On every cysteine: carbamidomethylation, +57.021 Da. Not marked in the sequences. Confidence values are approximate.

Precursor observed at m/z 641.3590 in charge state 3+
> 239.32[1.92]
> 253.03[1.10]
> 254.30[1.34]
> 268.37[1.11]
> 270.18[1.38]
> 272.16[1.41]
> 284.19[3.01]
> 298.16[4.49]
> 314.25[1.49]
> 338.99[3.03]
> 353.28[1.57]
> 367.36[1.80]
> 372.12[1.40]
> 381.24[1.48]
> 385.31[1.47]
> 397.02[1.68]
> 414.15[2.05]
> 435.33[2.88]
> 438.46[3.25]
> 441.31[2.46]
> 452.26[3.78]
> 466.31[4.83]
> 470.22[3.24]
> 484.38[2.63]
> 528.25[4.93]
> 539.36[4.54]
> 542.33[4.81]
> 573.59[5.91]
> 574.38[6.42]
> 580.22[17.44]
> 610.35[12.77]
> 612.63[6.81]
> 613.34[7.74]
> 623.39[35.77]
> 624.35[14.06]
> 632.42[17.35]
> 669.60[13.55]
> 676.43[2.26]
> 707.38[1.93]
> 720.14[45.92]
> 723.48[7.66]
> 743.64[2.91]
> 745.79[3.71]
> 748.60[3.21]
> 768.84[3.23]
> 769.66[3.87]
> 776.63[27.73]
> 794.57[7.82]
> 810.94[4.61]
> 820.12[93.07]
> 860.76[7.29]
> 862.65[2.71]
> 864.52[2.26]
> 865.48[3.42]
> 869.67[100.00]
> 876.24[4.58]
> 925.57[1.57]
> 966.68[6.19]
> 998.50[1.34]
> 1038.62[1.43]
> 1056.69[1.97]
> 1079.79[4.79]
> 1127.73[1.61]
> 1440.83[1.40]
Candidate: ALVSITLDEAFVIHDLR(+10) - high, 99%
Mods: a heavy SILAC label on R17 | Molecular formula: C81[13C]6H142N18[15N]4O26 | Precursor error: +0.2 ppm | Explained intensity: 57% | Backbone bonds with an ion: 6 of 16 | Protein match: Putative septation protein SpoVG (spoVG, A6QEF1) | Taxon: Staphylococcus aureus | Neutral mass: 1921.055 Da | Stretches of unproven order: A1-L2, L7-D15, L16-R17
Assigned peaks: 284.19 b3, 298.16 y2, 466.31 b5-H2O, 484.38 b5, 580.22 y15^3, 669.60 y11^2, 720.14 y12^2, 776.63 y13^2, 810.94 y14-H2O^2, 820.12 y14^2, 869.67 y15^2 or b16^2

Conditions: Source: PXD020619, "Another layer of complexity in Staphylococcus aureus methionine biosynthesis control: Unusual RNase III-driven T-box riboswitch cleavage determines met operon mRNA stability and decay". Source organism: Staphylococcus aureus subsp. aureus str. Newman. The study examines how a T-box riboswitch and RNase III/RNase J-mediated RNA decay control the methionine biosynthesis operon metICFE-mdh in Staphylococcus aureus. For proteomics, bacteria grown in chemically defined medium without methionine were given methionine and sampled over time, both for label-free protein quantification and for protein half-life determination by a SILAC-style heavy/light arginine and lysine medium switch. Experimental condition: strain: Newman; material: cells; medium: chemically defined medium without methionine; treatment: methionine addition after methionine deprivation; dose: 10 mM methionine. The protease here was trypsin. Fragment m/z values are accurate only to about 0.5.